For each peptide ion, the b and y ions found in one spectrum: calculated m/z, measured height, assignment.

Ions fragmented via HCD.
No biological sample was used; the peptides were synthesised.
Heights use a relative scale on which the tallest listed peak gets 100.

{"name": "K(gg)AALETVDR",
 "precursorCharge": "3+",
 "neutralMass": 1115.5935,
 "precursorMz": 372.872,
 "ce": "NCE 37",
 "productMz": [175.119,195.111,290.146,314.182,385.219,389.214,490.262,498.303,619.305,732.389],
 "relInt": [100,4,42,16,57,35,57,11,28,5],
 "ann": ["y1","y3++","y2","b2","b3","y3","y4","b4","y5","y6"]}

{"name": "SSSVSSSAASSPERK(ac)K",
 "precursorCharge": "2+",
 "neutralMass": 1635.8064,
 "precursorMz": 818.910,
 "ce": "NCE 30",
 "productMz": [147.113,175.071,262.103,317.218,361.172,448.204,473.319,551.796,595.312,638.828,688.362,693.305,699.415,731.878,764.342,775.394,786.447,873.479,944.516,1015.553,1102.585,1189.617,1276.649],
 "relInt": [3,6,19,6,12,12,20,7,26,62,41,5,61,43,4,12,43,83,93,54,53,55,100],
 "ann": ["y1","b2","b3","y2","b4","b5","y3","y10++","y11++","y12++","y13++","b8","y5","y14++","b9","y15++","y6","y7","y8","y9","y10","y11","y12"]}

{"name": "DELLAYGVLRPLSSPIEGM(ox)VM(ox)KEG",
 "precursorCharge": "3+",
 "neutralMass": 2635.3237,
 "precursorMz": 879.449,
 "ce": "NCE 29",
 "productMz": [245.077,333.177,358.161,471.245,480.212,542.282,561.762,579.281,705.345,753.863,762.367,783.338,831.913,861.435,888.455,912.380,937.989,966.500,974.519,1048.032,1083.550,1122.517,1130.620,1140.092,1196.634],
 "relInt": [94,10,100,30,7,24,6,5,3,5,5,8,15,9,18,7,10,56,5,49,62,8,7,27,6],
 "ann": ["b2","y3","b3","b4","y4","b5","y10++","y5","b6","y14++","b7","y7","y15++","b8","y16++","y8","y17++","y18++","b9","y19++","y20++","y10","b10","y21++","y22++"]}

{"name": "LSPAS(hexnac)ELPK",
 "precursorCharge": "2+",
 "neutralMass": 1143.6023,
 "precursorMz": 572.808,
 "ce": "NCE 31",
 "productMz": [147.113,201.123,244.166,357.250,369.213,486.292,516.266],
 "relInt": [12,63,100,81,20,24,11],
 "ann": ["y1","b2","y2","y3","b4","y4","y8++"]}

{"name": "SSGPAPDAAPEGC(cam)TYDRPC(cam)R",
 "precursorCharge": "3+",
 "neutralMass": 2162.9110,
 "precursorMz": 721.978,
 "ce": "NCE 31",
 "productMz": [175.119,294.655,329.146,400.183,432.202,588.303,592.750,705.798,741.317,776.835,834.349,882.875,918.394,966.920,995.431],
 "relInt": [3,2,2,5,6,14,9,38,14,44,16,100,11,5,3],
 "ann": ["y1","y4++","b4","b5","y3","y4","y9++","y11++","y12++","y13++","y14++","y15++","y16++","y17++","y18++"]}

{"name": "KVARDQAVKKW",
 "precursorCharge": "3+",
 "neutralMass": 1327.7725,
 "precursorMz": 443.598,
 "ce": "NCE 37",
 "productMz": [205.097,228.171,333.192,385.219,461.287,498.801,551.312,570.336,600.846,698.394,769.432,868.500,996.595],
 "relInt": [24,9,44,6,12,21,21,9,24,6,59,100,18],
 "ann": ["y1","b2","y2","b7++","y3","b9++","y9++","b5","y10++","b6","b7","b8","b9"]}

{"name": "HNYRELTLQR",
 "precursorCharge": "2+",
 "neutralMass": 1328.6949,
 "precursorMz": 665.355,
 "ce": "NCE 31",
 "productMz": [175.119,252.109,303.178,415.172,416.262,457.728,514.270,517.309,539.804,571.274,578.299,596.825,630.393,700.316,759.436,813.400,914.448,1027.532,1078.600,1155.591],
 "relInt": [100,45,4,4,5,6,7,6,24,15,35,22,28,14,29,7,17,32,5,66],
 "ann": ["y1","b2","y2","b3","y3","b7++","b8++","y4","y8++","b4","b9++","y9++","y5","b5","y6","b6","b7","b8","y8","b9"]}

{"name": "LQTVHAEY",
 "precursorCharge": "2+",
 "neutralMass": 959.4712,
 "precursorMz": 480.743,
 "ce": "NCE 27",
 "productMz": [182.081,242.150,290.166,311.124,325.685,343.198,424.201,519.220,579.325,618.288,650.362,719.336,779.405,847.394],
 "relInt": [73,57,4,2,3,7,5,47,5,14,6,100,20,21],
 "ann": ["y1","b2","b5++","y2","b6++","b3","y7++","y4","b5","y5","b6","y6","b7","y7"]}

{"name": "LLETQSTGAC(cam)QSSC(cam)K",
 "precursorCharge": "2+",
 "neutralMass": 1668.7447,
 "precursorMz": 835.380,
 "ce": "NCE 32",
 "productMz": [147.113,227.175,307.143,356.218,394.175,457.266,481.208,585.324,609.266,769.297,840.334,897.355,998.403,1085.435,1213.494,1314.541,1443.584,1556.668],
 "relInt": [4,70,13,18,16,11,25,8,12,34,18,65,49,100,24,41,21,3],
 "ann": ["y1","b2","y2","b3","y3","b4","y4","b5","y5","y6","y7","y8","y9","y10","y11","y12","y13","y14"]}